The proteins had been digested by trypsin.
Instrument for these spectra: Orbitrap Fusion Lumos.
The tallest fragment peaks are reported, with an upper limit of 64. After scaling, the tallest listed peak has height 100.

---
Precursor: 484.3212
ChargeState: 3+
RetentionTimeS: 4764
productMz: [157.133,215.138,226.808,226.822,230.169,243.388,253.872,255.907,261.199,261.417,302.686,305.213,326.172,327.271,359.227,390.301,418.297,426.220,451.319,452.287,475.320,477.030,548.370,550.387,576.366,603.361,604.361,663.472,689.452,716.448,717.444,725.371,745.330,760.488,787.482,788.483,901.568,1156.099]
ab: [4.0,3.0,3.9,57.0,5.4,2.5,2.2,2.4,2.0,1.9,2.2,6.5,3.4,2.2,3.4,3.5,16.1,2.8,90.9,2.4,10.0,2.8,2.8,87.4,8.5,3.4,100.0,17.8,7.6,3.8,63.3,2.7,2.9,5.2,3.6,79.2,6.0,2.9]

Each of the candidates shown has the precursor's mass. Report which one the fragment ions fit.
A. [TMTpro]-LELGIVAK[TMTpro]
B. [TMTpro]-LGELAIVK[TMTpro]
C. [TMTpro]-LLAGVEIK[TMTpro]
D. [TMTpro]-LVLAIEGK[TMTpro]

[TMTpro]-LGELAIVK[TMTpro], choice B. The b and y ions that match come to 3 for A, 9 for B, 2 for C and 2 for D.

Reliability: 99%
Interpreted peaks: b3 (604.361), y1 (451.319), y2 (550.387), b5 (788.483), b4 (717.444), y3 (663.472), b1 (418.297), b2 (475.320), a3 (576.366), a4 (689.452), tag ion (305.213), b6 (901.568), a5 (760.488), a1 (390.301)